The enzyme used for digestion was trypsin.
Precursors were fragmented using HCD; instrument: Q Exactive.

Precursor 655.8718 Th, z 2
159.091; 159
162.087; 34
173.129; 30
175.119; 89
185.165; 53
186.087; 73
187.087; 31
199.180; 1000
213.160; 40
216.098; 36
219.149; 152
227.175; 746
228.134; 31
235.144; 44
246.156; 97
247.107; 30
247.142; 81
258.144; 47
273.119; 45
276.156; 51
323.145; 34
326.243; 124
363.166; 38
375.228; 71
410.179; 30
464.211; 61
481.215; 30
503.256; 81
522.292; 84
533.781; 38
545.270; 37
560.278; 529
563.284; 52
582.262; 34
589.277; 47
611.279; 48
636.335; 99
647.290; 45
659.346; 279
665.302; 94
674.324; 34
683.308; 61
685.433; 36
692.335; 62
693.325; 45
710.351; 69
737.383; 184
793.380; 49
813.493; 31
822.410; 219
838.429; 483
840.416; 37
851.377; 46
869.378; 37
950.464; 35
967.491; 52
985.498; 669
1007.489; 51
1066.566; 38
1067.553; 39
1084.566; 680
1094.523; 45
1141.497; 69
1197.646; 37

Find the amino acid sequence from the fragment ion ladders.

Neutral precursor mass: 1309.729 Da, from m/z 655.8718 at charge 2+.

We read the y series from the C-terminus, starting from water plus a proton (19.018):
y2 276.156: +257.138 = possibly E + K, or R + T (order not shown)
y4 522.292: +246.136 = possibly F + V (order not shown)
y5 636.335: +114.043 = N
y6 737.383: +101.048 = T
y7 838.429: +101.046 = T
y8 985.498: +147.069 = F
y9 1084.566: +99.068 = V
y10 1197.646: +113.080 = L/I
Spacing between the final y ion and MH+: 113.09 = L/I

From the N-terminus, the b series, with one proton (1.007) as its origin:
b2 227.175: +226.168 = possibly L/I + L/I
b3 326.243: +99.068 = V

Together the steps give LLVFTTN[246.136][257.138], with each open stretch written as its mass. Each L may be isoleucine.

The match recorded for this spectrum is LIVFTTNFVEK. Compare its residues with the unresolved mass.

246.136 = FV (calculated 246.137)
257.138 = EK (calculated 257.138)
Calculated mass 1309.728 Da; observed 1309.729 Da.

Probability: 99%
Fragment ions:
internal IV-CO 185.165
a2 199.180
internal IV 213.160
internal TN 216.098
internal VF-CO 219.149
b2 227.175
internal VF 247.142
y2-H2O 258.144
y2 276.156
b3 326.243
internal TNF 363.166
internal FTTN 464.211
y4 522.292
y9-H2O(2+) 533.781
y5 636.335
y6 737.383
y7 838.429
y8-H2O 967.491
y8 985.498
y9 1084.566
y10 1197.646